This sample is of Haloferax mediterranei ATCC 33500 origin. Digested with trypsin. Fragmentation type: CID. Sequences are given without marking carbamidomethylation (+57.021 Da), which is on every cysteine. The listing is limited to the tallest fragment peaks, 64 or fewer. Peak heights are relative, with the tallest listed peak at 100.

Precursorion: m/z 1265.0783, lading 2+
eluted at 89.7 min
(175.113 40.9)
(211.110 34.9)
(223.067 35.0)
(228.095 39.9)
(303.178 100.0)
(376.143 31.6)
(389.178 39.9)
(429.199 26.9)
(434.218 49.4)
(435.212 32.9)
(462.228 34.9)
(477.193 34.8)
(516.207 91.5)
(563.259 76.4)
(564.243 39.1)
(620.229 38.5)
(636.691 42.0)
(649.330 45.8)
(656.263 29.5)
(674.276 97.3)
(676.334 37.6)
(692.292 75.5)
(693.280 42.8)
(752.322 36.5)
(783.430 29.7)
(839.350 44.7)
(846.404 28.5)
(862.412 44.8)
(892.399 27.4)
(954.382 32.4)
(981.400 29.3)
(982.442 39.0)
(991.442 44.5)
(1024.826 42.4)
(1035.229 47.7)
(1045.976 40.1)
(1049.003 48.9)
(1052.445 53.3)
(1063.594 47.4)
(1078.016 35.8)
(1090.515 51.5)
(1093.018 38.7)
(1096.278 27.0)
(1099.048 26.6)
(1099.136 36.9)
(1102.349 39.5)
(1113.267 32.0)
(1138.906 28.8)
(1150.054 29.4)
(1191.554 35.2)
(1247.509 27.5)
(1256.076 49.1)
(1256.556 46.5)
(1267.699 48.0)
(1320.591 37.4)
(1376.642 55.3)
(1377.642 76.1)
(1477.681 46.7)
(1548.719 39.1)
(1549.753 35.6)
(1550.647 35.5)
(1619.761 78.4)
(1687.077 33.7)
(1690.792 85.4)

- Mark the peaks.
  - y2 +QR, 303.178
- y3 +M, 434.218
- y4 +E, 563.259
- y5 +L, 676.334
- y7 +DA, 862.412
- y8 +E, 991.442
- y9 +V, 1090.515
- y10 +T, 1191.554
- y12 +GQ, 1376.642
- y13 +T, 1477.681
- y14 +A, 1548.719
- y15 +A, 1619.761
- y16 +A, 1690.792
- y20^2, 1049.003
- b7, 692.292
- b8 +F, 839.350
- b2-H2O, 211.110
- b5-H2O, 516.207
- b7-H2O, 674.276
- b9-H2O, 892.399
- b14-H2O, 1320.591
- p-H2O^2, 1256.076
- p-NH3^2, 1256.556
- internal-EDAL, 429.199
- y12+i, 1377.642

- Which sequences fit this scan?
  EVM(ox)GTSAFAAATGQTVEDALEMQR
P(correct): 0.99
Lower-ranked matches: none

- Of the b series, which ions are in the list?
  b7 and b8.

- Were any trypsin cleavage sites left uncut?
  Missed cleavages: none.

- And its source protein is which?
  Poly(3-hydroxyalkanoate) polymerase subunit PhaE (phaE, I3R9Z3), residues 106 to 129.